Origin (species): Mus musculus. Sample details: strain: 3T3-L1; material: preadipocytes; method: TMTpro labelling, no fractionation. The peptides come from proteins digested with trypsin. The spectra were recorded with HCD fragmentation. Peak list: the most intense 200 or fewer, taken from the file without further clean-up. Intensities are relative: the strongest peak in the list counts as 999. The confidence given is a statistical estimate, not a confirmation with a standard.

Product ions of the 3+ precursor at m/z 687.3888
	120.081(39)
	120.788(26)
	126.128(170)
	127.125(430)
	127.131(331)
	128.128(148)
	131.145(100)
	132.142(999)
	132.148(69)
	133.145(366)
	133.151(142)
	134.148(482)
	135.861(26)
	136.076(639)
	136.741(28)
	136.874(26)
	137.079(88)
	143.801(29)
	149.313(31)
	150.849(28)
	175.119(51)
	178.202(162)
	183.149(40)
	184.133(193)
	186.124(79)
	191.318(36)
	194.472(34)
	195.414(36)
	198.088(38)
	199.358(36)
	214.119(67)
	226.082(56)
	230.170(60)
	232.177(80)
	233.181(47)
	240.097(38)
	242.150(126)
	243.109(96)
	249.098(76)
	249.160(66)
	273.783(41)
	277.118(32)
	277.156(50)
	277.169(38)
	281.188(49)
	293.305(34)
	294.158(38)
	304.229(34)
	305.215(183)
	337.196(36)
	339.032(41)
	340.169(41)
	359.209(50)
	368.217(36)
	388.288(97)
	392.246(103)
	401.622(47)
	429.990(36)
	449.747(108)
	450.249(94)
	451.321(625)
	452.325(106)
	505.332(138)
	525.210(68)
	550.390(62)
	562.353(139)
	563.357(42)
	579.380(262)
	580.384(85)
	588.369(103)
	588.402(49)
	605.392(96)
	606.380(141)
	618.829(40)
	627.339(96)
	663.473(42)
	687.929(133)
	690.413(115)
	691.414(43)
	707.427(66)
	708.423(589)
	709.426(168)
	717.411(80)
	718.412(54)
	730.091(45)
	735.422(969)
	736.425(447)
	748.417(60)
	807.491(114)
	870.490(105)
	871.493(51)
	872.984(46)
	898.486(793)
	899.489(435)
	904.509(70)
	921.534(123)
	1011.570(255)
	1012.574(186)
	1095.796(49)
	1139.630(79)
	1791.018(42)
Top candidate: [TMTpro]-SLTEYLQNVEQK[TMTpro]
Assignment confidence: secure, 99%
Modifications: a TMTpro tag on the N-terminus and a TMTpro tag on K12
Share of listed intensity explained: 79%
Bonds covered: 11 of 11
Protein: Kinesin-1 heavy chain (Kif5b, Q61768)
Organism: Mus musculus
Neutral mass: 2059.145 Da
Residues whose order the peaks leave open: none
What each peak is: 126.128 -> reporter ion, 127.125 -> reporter ion, 127.131 -> reporter ion, 128.128 -> reporter ion, 131.145 -> reporter ion, 132.142 -> reporter ion, 132.148 -> reporter ion, 133.145 -> reporter ion, 133.151 -> reporter ion, 134.148 -> reporter ion, 136.076 -> immonium Y, 137.079 -> immonium Y iso1, 186.124 -> internal NV-CO, 214.119 -> internal NV, 242.150 -> internal LQ, 243.109 -> internal QN, 249.160 -> internal YL-CO, 277.156 -> internal YL, 305.215 -> tag ion, 392.246 -> b1, 451.321 -> y1, 452.325 -> y1 iso1, 505.332 -> b2, 562.353 -> y2-NH3, 563.357 -> y2-NH3 iso1, 579.380 -> y2, 580.384 -> y2 iso1, 588.369 -> b3-H2O, 606.380 -> b3, 690.413 -> y3-H2O, 691.414 -> y3-H2O iso1, 707.427 -> a4, 708.423 -> y3, 709.426 -> y3 iso1, 717.411 -> b4-H2O, 718.412 -> b4-H2O iso1, 735.422 -> b4, 736.425 -> b4 iso1, 807.491 -> y4, 870.490 -> a5, 871.493 -> a5 iso1, 898.486 -> b5, 899.489 -> b5 iso1, 904.509 -> y5-NH3, 921.534 -> y5, 1011.570 -> b6, 1012.574 -> b6 iso1, 1139.630 -> b7